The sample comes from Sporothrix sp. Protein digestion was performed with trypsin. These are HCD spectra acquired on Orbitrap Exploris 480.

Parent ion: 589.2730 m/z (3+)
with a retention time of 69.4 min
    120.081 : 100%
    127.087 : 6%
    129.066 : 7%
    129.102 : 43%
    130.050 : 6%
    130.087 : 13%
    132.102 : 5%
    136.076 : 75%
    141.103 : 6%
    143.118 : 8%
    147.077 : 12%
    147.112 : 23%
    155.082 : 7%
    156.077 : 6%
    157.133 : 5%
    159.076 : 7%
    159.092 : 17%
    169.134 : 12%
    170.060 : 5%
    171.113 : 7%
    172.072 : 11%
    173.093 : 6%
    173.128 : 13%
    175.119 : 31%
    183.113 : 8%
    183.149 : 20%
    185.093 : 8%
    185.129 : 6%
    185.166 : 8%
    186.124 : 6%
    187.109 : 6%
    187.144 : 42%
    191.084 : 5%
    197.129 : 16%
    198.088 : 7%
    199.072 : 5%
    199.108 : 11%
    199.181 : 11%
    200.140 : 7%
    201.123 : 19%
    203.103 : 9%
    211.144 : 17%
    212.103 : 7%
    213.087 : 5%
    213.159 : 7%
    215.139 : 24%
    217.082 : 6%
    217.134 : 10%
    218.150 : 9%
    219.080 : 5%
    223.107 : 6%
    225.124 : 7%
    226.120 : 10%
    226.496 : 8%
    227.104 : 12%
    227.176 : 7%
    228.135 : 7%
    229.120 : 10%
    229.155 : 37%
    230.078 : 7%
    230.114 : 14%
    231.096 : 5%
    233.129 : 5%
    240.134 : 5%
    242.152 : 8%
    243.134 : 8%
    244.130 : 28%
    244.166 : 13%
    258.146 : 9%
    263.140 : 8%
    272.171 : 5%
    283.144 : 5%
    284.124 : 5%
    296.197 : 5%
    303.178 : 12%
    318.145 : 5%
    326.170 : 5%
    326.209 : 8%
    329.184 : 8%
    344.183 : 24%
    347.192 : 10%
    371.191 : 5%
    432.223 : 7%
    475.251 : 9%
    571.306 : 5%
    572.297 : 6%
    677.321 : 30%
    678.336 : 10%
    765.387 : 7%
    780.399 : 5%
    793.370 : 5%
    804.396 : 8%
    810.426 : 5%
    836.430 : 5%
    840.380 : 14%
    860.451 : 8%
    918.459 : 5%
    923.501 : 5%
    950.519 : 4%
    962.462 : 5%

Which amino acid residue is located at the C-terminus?
Arginine, i.e. R.

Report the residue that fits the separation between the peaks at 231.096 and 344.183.
The gap comes to 113.087. The residue that fits is leucine or isoleucine (L/I), residue mass 113.084.

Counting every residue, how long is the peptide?
Length: 15 residues.

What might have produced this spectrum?
TEINSSFFYSSAEQR
Conf.: secure

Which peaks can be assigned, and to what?
- y1, 175.119
- y2, 303.178
- y3, 432.223
- y6, 677.321
- y7, 840.380
- b2, 231.096
- b3, 344.183
- b2-H2O, 213.087
- b3-H2O, 326.170
- a2, 203.103
- imm F, 120.081
- imm Y, 136.076

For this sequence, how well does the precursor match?
The theoretical m/z is 589.2724, which gives an error of +0.9 ppm.

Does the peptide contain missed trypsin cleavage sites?
None were missed.